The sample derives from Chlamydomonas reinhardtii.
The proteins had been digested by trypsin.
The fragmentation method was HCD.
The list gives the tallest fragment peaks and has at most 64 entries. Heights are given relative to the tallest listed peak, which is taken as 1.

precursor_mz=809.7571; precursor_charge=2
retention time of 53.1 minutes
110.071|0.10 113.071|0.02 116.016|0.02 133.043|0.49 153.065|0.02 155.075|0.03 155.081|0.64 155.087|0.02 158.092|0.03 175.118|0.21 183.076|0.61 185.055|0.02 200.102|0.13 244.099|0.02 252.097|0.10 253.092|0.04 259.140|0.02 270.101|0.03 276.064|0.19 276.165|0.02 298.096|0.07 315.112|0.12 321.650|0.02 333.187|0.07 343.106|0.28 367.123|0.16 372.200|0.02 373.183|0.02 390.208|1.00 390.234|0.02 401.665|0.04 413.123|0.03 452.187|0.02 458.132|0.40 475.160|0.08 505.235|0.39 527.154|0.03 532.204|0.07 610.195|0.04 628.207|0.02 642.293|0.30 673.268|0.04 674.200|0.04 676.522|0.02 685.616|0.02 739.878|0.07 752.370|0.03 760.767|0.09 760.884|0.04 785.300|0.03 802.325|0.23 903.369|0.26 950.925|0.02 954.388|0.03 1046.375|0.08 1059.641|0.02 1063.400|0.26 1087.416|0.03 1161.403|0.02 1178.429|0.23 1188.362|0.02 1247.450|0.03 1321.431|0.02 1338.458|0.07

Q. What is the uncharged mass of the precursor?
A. 1617.500 Da, obtained as 2 × (m/z − 1.00728).

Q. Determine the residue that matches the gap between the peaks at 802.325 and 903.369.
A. The residue mass of threonine (T) is 101.048, which matches the gap of 101.044.

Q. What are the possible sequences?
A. [Acetyl]-S[Phospho]AC[Carbamidomethyl]DC[Carbamidomethyl]TC[Carbamidomethyl]HDGGTR [firm]

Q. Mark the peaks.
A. 110.071 [Imm-H], 133.043 [Imm-C(cam)], 158.092 [y1-NH3], 175.118 [y1], 183.076 [b2-H3PO4], 253.092 [int. HD], 259.140 [y2-NH3], 270.101 [int. C[Carbamidomethyl]H-CO], 276.064 [int. C[Carbamidomethyl]D], 276.165 [y2], 298.096 [int. C[Carbamidomethyl]H], 321.650 [y6++], 333.187 [y3], 343.106 [b3-H3PO4], 372.200 [y4-H2O], 373.183 [y4-NH3], 390.208 [y4], 401.665 [y7++], 413.123 [int. C[Carbamidomethyl]HD], 452.187 [y8++], 458.132 [b4-H3PO4], 505.235 [y5], 532.204 [y9++], 642.293 [y6], 760.767 [precursor-H3PO4++], 785.300 [y7-NH3], 802.325 [y7], 903.369 [y8], 1046.375 [y9-NH3], 1063.400 [y9], 1161.403 [y10-NH3], 1178.429 [y10], 1321.431 [y11-NH3], 1338.458 [y11]